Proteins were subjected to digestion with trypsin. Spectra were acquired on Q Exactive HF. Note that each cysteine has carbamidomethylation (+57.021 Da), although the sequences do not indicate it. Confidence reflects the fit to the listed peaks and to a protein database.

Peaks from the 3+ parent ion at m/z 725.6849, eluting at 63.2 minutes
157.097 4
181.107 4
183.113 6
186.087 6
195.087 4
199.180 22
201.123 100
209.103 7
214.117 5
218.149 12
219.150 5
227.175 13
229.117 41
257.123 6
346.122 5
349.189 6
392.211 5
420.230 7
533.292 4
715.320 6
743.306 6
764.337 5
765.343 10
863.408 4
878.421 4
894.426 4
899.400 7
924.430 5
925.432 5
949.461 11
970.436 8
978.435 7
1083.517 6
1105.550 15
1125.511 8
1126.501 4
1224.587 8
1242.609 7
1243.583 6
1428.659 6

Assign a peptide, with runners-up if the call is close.
DLVGGAAYDAHGVAITDEAMAK (prob. 99%)

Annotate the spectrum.
157.097 -> internal VG; 181.107 -> internal AH-CO; 186.087 -> internal GGA; 195.087 -> internal HG; 201.123 -> a2; 209.103 -> internal AH; 214.117 -> internal VGG; 218.149 -> y2; 229.117 -> b2; 257.123 -> internal GGAA; 346.122 -> internal TDE; 349.189 -> y3; 420.230 -> y4; 765.343 -> y7; 878.421 -> y8; 924.430 -> y19²⁺; 949.461 -> y9; 970.436 -> b20-H2O²⁺; 1105.550 -> y11; 1224.587 -> y12-H2O; 1242.609 -> y12
Probable co-eluting peptide: LIVFDVNEETGSK/2 at m/z 725.87, with 227.175 -> b2; 392.211 -> y4; 764.337 -> y7; 863.408 -> y8; 978.435 -> y9